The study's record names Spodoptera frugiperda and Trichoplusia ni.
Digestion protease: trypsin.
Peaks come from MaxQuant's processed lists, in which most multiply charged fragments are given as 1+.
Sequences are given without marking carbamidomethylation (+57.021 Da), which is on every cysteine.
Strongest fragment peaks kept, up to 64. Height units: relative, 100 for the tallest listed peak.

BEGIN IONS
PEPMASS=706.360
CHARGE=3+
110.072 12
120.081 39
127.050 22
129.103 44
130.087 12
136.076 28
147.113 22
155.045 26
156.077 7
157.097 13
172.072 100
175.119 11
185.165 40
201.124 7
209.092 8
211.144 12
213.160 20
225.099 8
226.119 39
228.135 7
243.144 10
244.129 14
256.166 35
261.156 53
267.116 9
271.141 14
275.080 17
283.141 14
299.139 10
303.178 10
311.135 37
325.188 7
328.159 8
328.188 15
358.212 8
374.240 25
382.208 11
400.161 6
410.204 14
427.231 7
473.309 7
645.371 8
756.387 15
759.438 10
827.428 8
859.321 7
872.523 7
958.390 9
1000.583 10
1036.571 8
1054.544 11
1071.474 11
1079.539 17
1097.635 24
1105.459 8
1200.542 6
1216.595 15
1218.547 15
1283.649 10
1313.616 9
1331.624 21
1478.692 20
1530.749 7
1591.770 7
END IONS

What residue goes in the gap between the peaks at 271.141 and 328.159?
The gap amounts to 57.018; the matching residue is glycine (G) at residue mass 57.021.

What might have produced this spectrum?
1. GNVGVVIFN[Deamidated]HSDQEFVINK 98%

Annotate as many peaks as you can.
imm(H) at 110.07 | imm(F) at 120.08 | y1-H2O at 129.10 | y1-NH3 at 130.09 | y1 at 147.11 | b2-NH3 at 155.05 | internal-VG at 157.10 | b2 at 172.07 | internal-VI-CO at 185.17 | internal-VI at 213.16 | internal-HS at 225.10 | internal-IN at 228.14 | a3 at 243.14 | y2-NH3 at 244.13 | internal-VGV at 256.17 | y2 at 261.16 | b3 at 271.14 | b4-NH3 at 311.14 | b4 at 328.16 | y3 at 374.24 | internal-FN[Deamidated]H at 400.16 | b5-NH3 at 410.20 | b5 at 427.23 | y4 at 473.31 | y9 at 1079.54 | y10 at 1216.60 | y11-H2O at 1313.62 | y11 at 1331.62 | y12 at 1478.69 | y13 at 1591.77

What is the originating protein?
Deoxyuridine 5'-triphosphate nucleotidohydrolase (LOC118278241, A0A9R0ESG6, Spodoptera frugiperda), residues 89 to 107.

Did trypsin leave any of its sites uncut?
None present.

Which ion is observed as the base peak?
The signal at m/z 172.072 is annotated b2: the first 2 residues (GN), charge 1+.

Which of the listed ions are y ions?
y1, y2, y3, y4, y9, y10, y11, y12 and y13.